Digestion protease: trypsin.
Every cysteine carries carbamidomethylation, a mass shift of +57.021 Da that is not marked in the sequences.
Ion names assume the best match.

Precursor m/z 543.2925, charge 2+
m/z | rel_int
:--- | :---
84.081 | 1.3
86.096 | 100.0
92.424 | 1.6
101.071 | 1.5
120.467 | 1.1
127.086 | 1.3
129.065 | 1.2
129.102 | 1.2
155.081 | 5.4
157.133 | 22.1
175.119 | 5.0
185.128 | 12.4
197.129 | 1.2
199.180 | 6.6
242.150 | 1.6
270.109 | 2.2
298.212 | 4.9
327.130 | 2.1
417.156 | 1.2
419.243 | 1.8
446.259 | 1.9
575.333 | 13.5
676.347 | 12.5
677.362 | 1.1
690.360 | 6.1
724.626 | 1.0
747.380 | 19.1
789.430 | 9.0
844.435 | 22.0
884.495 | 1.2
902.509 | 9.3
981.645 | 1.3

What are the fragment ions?
mz,ion
175.119,y1 +R
419.243,y3 +LM
575.333,y5 +GV
690.360,y6 +D
747.380,y7 +G
844.435,y8 +P
129.065,b2 +GA
242.150,b3 +L
101.071,a2
127.086,int PG-CO
155.081,int PG
270.109,int PGD
327.130,int PGDG
86.096,imm. L/I

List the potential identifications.
GALPGDGVLMR (0.99)
Probably co-isolated: AILITEEGIK (2+, m/z 543.82): b2 185.128, b3 298.212, y4 446.259, y6 676.347, y7 789.430